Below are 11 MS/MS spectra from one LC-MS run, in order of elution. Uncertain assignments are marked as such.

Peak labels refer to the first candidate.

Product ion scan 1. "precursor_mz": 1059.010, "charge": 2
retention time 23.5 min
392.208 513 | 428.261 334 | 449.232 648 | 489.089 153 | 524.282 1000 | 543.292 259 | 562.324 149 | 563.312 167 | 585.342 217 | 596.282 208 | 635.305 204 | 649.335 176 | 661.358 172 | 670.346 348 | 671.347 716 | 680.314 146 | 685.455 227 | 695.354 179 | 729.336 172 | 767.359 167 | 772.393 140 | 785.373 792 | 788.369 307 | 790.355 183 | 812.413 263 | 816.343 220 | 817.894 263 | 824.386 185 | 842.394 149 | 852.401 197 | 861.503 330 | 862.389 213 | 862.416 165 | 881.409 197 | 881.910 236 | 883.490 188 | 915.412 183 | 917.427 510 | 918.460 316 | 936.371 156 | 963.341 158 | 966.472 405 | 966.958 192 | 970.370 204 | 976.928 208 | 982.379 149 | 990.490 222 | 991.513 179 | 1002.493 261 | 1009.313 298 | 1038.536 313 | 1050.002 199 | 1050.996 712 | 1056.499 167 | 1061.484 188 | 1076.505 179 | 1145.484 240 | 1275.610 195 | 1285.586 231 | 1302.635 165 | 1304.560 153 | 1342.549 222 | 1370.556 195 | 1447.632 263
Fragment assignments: 392.208 is y4; 449.232 is y5 +G; 1275.610 is y15; 788.369 is y18^2 +QN(deam)G; 881.409 is y20^2 +SV; 966.472 is y22^2 +VA; 670.346 is b7; 785.373 is b8 +N(deam); 842.394 is b9 +G; 524.282 is b6-H2O; 767.359 is b8-H2O; 824.386 is b9-H2O; 1050.002 is parent-H2O^2; 881.910 is y20^2 M+1
ID: NAVASVQN(deam)GPGGGPSSSSIGSASK
Assignment confidence: leaning

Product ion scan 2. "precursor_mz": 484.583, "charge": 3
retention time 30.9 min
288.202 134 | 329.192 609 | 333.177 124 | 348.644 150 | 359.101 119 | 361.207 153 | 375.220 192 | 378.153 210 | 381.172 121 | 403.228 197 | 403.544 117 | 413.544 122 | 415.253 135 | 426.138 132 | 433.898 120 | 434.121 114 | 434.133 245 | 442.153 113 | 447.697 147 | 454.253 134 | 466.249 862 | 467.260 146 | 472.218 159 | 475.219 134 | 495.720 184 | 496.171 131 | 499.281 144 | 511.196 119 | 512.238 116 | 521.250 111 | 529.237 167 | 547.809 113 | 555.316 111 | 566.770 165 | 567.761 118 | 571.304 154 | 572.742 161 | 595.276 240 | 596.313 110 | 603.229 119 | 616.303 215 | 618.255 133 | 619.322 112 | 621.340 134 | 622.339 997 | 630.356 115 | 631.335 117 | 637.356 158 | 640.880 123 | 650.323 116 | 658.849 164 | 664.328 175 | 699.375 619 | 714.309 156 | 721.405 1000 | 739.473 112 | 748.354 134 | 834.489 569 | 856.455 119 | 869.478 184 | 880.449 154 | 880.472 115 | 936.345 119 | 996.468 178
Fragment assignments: 329.192 is y3 +GPR; 466.249 is y4 +H; 622.339 is y6 +GV; 721.405 is y7 +V; 361.207 is y7^2; 834.489 is y8 +L; 547.809 is y10^2 +M(ox)L; 618.255 is b6; 714.309 is b7-NH3; 434.133 is internal GNN(deam)M(ox)
ID: AGNN(deam)M(ox)LLVGVHGPR
Assignment confidence: tentative
Lower-ranked matches: AGN(deam)NM(ox)LLVGVHGPR (doubtful)

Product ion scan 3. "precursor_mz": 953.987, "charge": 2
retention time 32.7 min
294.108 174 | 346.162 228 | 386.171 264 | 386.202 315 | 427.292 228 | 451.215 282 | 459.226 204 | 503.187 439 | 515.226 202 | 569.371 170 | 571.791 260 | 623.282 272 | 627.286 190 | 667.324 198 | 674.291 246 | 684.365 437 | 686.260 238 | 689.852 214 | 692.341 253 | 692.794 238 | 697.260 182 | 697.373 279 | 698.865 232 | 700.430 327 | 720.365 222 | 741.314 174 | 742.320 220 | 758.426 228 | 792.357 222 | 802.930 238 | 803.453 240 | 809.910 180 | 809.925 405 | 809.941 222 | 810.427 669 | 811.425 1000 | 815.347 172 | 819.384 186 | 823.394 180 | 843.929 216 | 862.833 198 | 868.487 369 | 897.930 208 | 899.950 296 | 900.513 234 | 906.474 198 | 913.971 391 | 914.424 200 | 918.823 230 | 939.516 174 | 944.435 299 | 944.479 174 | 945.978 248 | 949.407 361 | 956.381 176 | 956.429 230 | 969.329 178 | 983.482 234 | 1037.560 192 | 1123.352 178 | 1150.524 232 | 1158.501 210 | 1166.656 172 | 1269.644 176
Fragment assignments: 684.365 is y7; 868.487 is y9 +AI; 939.516 is y10 +A; 1166.656 is y12 +LN; 809.925 is y16^2; 515.226 is b4; 741.314 is b6 +PE; 810.427 is y16^2 M+1
ID: C(cam)KPEPELNAAIPSANPAK
Assignment confidence: tentative

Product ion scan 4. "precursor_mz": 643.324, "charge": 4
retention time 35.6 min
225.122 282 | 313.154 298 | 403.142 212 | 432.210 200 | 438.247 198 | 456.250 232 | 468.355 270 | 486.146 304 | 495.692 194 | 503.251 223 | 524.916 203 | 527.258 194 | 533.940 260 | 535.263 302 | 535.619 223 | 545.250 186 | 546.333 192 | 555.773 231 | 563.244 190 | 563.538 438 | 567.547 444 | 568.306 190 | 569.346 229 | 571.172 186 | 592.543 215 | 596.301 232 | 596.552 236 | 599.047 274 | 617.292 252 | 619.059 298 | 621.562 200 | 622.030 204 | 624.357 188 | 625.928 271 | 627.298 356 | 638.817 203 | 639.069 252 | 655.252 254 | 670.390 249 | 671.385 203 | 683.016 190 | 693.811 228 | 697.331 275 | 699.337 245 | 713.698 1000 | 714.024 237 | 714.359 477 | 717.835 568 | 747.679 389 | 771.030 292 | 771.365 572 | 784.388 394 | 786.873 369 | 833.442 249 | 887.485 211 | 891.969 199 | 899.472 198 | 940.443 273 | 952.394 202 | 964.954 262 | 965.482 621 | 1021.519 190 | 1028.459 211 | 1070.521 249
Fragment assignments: nothing assigned
ID: unknown

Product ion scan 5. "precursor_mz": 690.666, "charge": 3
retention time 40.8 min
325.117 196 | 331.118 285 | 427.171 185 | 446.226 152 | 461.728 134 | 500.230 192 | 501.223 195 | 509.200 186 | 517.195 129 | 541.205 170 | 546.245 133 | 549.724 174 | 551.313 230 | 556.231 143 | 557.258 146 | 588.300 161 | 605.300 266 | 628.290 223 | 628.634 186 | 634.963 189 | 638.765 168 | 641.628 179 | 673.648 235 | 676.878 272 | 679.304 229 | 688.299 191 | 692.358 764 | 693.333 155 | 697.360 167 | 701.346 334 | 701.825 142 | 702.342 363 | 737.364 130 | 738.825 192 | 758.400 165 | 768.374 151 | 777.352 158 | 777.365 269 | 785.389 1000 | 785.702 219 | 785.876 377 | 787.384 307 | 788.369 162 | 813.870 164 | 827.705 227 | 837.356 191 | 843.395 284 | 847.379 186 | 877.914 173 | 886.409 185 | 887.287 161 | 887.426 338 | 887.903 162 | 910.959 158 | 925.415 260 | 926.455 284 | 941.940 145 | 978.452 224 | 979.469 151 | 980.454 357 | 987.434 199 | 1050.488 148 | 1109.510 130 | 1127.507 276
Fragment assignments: nothing assigned
ID: unassigned

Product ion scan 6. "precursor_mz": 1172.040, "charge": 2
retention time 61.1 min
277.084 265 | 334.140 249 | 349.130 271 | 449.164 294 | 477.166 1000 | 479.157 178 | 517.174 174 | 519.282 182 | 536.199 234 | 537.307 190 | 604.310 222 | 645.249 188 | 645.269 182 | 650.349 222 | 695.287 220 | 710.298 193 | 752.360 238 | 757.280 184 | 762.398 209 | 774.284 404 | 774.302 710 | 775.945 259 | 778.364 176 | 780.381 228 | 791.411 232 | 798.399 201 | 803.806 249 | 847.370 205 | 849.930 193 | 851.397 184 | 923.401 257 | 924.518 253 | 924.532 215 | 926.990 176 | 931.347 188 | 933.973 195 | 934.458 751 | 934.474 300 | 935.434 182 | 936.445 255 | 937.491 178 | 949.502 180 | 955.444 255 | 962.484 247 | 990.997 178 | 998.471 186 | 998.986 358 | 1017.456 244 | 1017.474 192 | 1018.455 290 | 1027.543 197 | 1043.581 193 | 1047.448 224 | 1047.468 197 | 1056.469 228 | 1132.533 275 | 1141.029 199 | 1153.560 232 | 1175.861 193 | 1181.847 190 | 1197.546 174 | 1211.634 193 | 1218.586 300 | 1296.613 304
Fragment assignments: nothing assigned
ID: no confident match

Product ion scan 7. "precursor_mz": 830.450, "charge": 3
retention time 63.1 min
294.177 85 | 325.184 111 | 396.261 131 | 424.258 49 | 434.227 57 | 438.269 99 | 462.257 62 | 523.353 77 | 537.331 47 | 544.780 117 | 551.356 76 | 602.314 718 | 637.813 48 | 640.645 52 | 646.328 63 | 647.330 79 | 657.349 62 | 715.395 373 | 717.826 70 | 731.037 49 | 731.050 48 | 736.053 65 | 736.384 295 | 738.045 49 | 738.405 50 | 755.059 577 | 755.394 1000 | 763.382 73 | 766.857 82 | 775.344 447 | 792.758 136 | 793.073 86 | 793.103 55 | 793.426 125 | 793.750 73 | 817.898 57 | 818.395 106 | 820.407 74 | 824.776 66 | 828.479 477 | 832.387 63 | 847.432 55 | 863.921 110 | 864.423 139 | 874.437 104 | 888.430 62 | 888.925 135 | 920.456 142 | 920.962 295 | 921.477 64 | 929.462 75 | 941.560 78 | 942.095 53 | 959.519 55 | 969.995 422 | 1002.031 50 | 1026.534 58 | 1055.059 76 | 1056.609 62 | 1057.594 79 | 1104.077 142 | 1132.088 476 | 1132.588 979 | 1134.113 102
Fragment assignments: 294.177 is y2 +FK; 657.349 is y10^2; 763.382 is y12^2 +PD; 820.407 is y13^2 +N; 863.921 is y14^2 +S; 920.456 is y15^2 +L; 969.995 is y16^2 +V; 1026.534 is y17^2 +I; 1055.059 is y18^2 +G; 736.053 is y19^3 +P; 1132.088 is y20^2 +G; 755.059 is y20^3; 792.758 is y21^3 +I; 438.269 is b5; 551.356 is b6 +I; 824.776 is parent-NH3^3; 755.394 is y20^3 M+1; 864.423 is y14^2 M+1; 920.962 is y15^2 M+1; 1132.588 is y20^2 M+1
ID: IIGPGIVLSNPDRPC(cam)HQIDLFK
Assignment confidence: fairly confident
Mods: carbamidomethylation on C15 | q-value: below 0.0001 | Cleavage: one end was not made by the enzyme

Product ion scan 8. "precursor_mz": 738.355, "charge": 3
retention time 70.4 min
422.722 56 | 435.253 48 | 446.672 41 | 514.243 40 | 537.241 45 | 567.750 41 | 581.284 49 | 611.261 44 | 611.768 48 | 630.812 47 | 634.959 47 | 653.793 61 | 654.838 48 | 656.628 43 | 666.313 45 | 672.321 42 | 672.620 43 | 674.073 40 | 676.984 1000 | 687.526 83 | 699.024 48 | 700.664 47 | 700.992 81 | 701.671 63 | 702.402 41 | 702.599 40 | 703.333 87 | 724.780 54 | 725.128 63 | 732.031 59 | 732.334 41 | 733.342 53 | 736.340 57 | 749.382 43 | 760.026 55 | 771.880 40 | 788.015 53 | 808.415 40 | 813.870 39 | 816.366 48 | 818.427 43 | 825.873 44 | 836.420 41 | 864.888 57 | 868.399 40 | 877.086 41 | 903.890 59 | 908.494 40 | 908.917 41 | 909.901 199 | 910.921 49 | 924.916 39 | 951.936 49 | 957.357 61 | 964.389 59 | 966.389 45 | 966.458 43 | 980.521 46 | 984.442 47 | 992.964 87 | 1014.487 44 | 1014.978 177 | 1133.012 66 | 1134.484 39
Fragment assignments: 581.284 is y5; 808.415 is y8 +GAV; 909.901 is y18^2; 966.458 is y19^2 +I; 1014.978 is y20^2 +P; 676.984 is y20^3; 700.664 is y21^3 +A; 1134.484 is b11; 700.992 is y21^3 M+1
ID: LAPITSDPTEATAVGAVEASFK, carrying a calcium ion in place of two protons (+37.947 Da) at an undetermined site
Assignment confidence: tentative

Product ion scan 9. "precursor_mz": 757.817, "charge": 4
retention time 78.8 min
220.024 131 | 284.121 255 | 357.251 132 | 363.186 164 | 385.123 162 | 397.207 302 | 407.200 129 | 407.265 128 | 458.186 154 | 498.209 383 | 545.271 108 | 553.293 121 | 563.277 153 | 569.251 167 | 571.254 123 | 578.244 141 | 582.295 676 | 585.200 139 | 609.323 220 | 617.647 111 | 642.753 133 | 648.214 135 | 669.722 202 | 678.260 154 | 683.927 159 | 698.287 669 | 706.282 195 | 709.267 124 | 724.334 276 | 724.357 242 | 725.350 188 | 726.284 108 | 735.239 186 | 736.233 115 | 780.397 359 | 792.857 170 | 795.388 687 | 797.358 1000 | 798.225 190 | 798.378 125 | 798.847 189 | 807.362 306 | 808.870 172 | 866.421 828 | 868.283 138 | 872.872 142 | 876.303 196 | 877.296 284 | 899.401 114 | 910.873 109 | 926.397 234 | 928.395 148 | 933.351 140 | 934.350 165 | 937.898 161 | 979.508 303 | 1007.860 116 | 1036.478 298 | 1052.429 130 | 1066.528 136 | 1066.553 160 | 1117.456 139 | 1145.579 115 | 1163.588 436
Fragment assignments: 363.186 is y3 +ESK; 609.323 is y5 +FV; 724.357 is y6 +D; 795.388 is y7 +A; 866.421 is y8 +A; 979.508 is y9 +L; 1066.553 is y10 +S; 1163.588 is y11 +P; 582.295 is y11^2; 780.397 is y15^2; 385.123 is b3 +SHC(cam); 498.209 is b4 +I; 569.251 is b5 +A; 698.287 is b6 +E; 797.358 is b7 +V; 926.397 is b8 +E; 578.244 is b10^2 +ND; 735.239 is b12^2 +E(ca)M(ox); 933.351 is b16^2; 1117.456 is b20^2; 1145.579 is y11-H2O; 928.395 is y17-H2O^2; 868.283 is b15-NH3^2; 284.121 is internal PAD; 397.207 is internal PADL; 458.186 is internal VEND
ID: SHC(cam)IAEVENDEM(ox)PADLPSLAADFVESK + a calcium ion in place of two protons (+37.947 Da) (site open)
Assignment confidence: fairly confident

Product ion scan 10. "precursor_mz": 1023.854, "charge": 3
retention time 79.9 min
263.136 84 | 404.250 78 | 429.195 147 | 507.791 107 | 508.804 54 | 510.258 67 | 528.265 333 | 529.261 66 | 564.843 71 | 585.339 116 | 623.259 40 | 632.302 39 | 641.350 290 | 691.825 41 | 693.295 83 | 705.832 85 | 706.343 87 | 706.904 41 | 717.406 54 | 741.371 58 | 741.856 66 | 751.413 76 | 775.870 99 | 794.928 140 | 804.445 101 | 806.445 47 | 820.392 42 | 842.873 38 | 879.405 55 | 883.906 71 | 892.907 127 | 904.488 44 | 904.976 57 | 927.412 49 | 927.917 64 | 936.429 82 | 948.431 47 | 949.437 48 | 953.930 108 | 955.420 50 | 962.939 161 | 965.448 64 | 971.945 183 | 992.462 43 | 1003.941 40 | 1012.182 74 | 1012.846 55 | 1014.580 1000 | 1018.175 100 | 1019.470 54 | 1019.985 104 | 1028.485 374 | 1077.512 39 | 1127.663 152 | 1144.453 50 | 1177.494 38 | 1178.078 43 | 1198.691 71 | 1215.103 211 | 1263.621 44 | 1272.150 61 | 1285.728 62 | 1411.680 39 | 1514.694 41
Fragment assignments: 404.250 is y4; 717.406 is y7 +EIA; 804.445 is y8 +S; 1014.580 is y10 +PI; 507.791 is y10^2; 1127.663 is y11 +L; 1198.691 is y12 +A; 1285.728 is y13 +S; 751.413 is y15^2 +N(deam)T; 794.928 is y16^2 +S; 1215.103 is y23^2; 429.195 is b4; 528.265 is b5 +V; 641.350 is b6 +I; 1263.621 is b11; 632.302 is b11^2; 705.832 is b12^2 +F; 741.371 is b13^2 +A; 892.907 is b16^2 +SN(deam)T; 936.429 is b17^2 +S; 971.945 is b18^2 +A; 1028.485 is b19^2 +L; 510.258 is b5-H2O; 775.870 is b14-H2O^2; 883.906 is b16-H2O^2; 927.412 is b17-H2O^2; 927.917 is b17-NH3^2; 962.939 is b18-H2O^2; 1019.470 is b19-H2O^2; 1019.985 is b19-NH3^2; 1018.175 is parent-NH3^3; 623.259 is internal PDHC(cam)I
ID: EVEAVIPDHC(cam)IFASN(deam)TSALPISEIAAVSK
Assignment confidence: fairly confident
Mods: carbamidomethylation on C10 and deamidation on N15 | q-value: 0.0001

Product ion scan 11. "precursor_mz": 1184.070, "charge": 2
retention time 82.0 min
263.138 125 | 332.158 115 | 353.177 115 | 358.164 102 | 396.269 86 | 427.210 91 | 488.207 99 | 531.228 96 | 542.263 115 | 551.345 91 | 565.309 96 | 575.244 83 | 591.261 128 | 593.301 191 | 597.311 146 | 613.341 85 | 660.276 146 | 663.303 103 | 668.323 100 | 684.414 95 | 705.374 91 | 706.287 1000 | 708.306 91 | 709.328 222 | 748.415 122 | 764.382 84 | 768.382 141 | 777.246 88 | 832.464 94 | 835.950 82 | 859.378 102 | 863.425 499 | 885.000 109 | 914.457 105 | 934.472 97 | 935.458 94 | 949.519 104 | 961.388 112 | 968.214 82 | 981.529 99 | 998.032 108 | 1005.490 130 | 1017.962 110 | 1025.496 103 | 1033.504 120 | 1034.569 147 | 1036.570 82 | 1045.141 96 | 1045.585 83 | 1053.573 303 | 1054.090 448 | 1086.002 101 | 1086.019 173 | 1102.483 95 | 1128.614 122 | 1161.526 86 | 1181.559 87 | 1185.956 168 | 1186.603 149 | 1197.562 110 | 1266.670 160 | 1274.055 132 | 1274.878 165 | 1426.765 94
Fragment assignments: 593.301 is y5; 863.425 is y8 +GVN; 934.472 is y9 +A; 1005.490 is y10 +A; 1086.019 is y20^2; 591.261 is b5; 706.287 is b6 +D; 1102.483 is b10; 1197.562 is b11-H2O
ID: PVC(cam)SFDPEGLIFAAGVNSEMVK
Assignment confidence: fairly confident
Mods: carbamidomethylation on C3 | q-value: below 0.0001

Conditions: Organism: Homo sapiens. The sample: material: esophagogastric junction tissue. Enzymatic digestion was performed using trypsin. Run on autoflex.